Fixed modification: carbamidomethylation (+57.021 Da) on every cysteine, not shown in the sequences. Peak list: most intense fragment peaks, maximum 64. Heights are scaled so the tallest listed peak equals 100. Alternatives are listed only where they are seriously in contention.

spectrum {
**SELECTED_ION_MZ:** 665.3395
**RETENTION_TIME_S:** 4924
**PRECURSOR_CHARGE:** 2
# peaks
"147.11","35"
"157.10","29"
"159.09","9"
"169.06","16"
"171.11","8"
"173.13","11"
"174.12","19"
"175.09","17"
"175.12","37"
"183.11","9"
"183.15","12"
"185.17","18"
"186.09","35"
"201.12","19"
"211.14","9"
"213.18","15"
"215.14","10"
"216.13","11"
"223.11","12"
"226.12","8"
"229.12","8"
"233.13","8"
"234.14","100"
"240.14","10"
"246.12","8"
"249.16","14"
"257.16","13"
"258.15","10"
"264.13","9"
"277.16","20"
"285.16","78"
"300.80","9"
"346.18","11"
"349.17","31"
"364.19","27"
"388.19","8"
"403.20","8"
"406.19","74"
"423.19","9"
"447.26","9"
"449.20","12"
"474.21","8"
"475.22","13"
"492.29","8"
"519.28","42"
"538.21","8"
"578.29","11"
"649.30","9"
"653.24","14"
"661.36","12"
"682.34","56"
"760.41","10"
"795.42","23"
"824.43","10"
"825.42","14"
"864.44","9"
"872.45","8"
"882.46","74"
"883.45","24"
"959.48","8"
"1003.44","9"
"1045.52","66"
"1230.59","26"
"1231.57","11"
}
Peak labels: 147.11 = y1 +K, 234.14 = y2 +S, 349.17 = y3 +N[+0.9840], 406.19 = y4 +G, 519.28 = y5 +I, 682.34 = y6 +Y, 795.42 = y7 +L, 882.46 = y8 +S, 1045.52 = y9 +Y, 1230.59 = y11 +GQ, 157.10 = b2 +VG, 285.16 = b3 +Q, 216.13 = y2-H2O, 864.44 = y8-H2O, 578.29 = y10-H2O++, 257.16 = a3, 171.11 = IG internal, 173.13 = SL-CO internal, 183.11 = SL-H2O internal, 186.09 = GQ internal, 201.12 = SL internal, 249.16 = LY-CO internal, 277.16 = LY internal, 346.18 = YSL-H2O internal, 364.19 = YSL internal, 447.26 = LYIG internal, 449.20 = YIGN[+0.9840] internal
Call: VGQYSLYIGN[+0.9840]SK - 99%
Precursor mass error: +2.4 ppm; Intensity explained: 66%; Cleavages seen: 11 of 11; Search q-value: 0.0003; Measured neutral mass: 1328.664 Da

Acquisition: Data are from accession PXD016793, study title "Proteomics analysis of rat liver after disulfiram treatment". Origin (species): Rattus norvegicus. Sample details: strain: Sprague-Dawley; material: liver; treatment: disulfiram; dose: 100 mg/kg body weight; medium: standard diet; time: 12 weeks. Digestion was done with trypsin. Instrument: Q Exactive, HCD.